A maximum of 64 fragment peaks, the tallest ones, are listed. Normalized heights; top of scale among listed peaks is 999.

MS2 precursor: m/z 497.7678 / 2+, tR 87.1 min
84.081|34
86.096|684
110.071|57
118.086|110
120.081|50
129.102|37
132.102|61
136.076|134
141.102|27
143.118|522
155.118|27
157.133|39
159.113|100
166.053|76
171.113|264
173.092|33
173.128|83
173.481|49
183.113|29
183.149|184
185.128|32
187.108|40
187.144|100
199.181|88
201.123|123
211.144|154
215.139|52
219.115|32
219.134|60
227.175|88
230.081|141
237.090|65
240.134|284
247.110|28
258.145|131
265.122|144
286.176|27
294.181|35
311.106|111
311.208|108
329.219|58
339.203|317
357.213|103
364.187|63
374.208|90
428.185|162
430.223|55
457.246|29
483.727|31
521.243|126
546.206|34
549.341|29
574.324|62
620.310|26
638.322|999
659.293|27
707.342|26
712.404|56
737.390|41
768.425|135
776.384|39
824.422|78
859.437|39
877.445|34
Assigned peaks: 86.096 (L/I immonium), 118.086 (y1), 136.076 (Y immonium), 143.118 (a2), 159.113 (SV-CO internal), 171.113 (b2), 183.149 (PI-CO internal), 187.108 (SV internal), 201.123 (y2-CH4SO), 211.144 (PI internal), 240.134 (b3-H2O), 247.110 (y2-H2O), 258.145 (b3), 265.122 (y2), 311.106 (YM(ox) internal), 329.219 (a4), 339.203 (b4-H2O), 357.213 (b4), 364.187 (y3-CH4SO), 374.208 (PIY internal), 428.185 (y3), 521.243 (PIYM(ox) internal), 549.341 (b6-H2O), 574.324 (y5-CH4SO), 638.322 (y5), 712.404 (b7-H2O), 737.390 (y6), 824.422 (y7), 859.437 (b8-H2O), 877.445 (b8)
Possible identities:
1. GLSVPIYM(ox)V | 99%
Calculated mass: 993.5205 Da | Explained intensity: 74% | Bonds covered: 6 of 8 | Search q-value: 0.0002 | Protein's organism: Homo sapiens | Order taken from the database: G1-L2, P5-I6

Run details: Sample from Homo sapiens. Conditions of this sample: run type: fraction series; strain: SK-N-MC expressing HLA-A*02:01; material: cells; health: Ewing sarcoma; treatment: interferon gamma; dose: 100 IU/mL; time: 24 h; extract: HLA class I peptides (bb7.2 immunoprecipitation); fraction: 1. Proteolytic digestion was not part of the sample preparation. How were the spectra acquired? On Orbitrap Fusion, using HCD.